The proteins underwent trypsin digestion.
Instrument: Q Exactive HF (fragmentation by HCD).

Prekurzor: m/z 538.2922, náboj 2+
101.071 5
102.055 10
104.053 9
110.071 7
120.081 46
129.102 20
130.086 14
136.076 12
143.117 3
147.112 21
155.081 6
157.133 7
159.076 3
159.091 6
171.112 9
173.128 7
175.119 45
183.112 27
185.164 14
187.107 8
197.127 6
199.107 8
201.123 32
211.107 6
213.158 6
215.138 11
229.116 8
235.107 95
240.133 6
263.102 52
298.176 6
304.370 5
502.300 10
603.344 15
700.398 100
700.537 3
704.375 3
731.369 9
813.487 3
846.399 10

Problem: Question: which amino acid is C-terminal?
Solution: Arginine, symbol R.

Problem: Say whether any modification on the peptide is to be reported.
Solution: No.

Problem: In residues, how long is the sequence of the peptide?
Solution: Length: 9 residues.

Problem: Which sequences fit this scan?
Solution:
1. DFIPTVLDR: near certain

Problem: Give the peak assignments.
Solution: 120.081 -> Imm-F, 171.112 -> int. PT-CO, 173.128 -> int. TV-CO, 175.119 -> y(1), 183.112 -> int. TV-H2O, 185.164 -> int. VL-CO, 199.107 -> int. PT, 201.123 -> int. TV, 213.158 -> int. VL, 229.116 -> int. LD, 235.107 -> a(2), 263.102 -> b(2), 298.176 -> int. PTV, 502.300 -> y(4), 603.344 -> y(5), 700.398 -> y(6), 813.487 -> y(7)